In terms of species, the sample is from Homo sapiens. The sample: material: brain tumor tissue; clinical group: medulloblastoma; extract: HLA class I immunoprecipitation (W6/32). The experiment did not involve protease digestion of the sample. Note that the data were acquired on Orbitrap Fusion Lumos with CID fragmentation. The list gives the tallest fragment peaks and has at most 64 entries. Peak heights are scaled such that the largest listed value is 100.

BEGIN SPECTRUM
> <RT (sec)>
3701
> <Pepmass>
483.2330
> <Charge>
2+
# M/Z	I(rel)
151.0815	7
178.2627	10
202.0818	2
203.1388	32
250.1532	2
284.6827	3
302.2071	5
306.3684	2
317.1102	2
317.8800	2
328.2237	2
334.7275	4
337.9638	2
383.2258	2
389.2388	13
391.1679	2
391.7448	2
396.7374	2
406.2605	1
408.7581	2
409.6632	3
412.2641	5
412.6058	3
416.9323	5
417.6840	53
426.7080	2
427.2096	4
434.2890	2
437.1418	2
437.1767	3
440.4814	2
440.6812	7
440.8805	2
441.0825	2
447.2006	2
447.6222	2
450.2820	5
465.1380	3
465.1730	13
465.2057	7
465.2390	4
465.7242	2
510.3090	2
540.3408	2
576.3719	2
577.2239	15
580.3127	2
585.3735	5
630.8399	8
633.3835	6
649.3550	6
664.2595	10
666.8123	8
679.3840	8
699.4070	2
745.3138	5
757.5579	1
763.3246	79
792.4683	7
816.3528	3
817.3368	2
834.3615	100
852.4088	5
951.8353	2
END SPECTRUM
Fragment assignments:
y2 203.14
y3 302.21
y4 389.24
y6 649.36
b2 202.08
b3 317.11
b5 577.22
b6 664.26
b7 763.32
b8 834.36
b7-H2O 745.31
b8-H2O 816.35
b8-NH3 817.34
Suggested sequence: NSDPYSVAL
Match confidence: firm, 99%
Modifications: none
Formula: C42H64N10O16
Calculated monoisotopic mass: 964.4502 Da
Error: +1.3 ppm
Cleavages seen: 6 of 8
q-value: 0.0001
Measured neutral mass: 964.451 Da
Stretches of unproven order: N1-S2, P4-Y5